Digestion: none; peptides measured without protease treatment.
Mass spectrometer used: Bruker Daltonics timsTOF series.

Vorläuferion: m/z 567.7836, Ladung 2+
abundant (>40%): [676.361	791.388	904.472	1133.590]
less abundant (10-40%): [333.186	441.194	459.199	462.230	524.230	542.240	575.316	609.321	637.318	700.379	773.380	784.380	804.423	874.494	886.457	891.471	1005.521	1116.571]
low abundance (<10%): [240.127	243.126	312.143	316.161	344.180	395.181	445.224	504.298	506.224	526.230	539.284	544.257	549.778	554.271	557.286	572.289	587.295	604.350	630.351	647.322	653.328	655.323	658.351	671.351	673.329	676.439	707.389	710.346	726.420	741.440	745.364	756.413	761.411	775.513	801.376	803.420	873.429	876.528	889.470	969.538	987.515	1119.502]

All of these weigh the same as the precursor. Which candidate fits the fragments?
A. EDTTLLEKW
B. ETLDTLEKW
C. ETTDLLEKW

Answer: B, ETLDTLEKW. Ion types: b and y; matched: 5 for A, 10 for B and 7 for C.

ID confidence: 0.99
Annotated peaks: y2-NH3 316.161 | y2 333.186 | b3 344.180 | b4-H2O 441.194 | b4 459.199 | y3 462.230 | b5-H2O 542.240 | y4 575.316 | b6-H2O 655.323 | y5-H2O 658.351 | b6 673.329 | y5 676.361 | y6-H2O 773.380 | b7-H2O 784.380 | y6 791.388 | y7-H2O 886.457 | y7 904.472 | y8-H2O 987.515 | y8 1005.521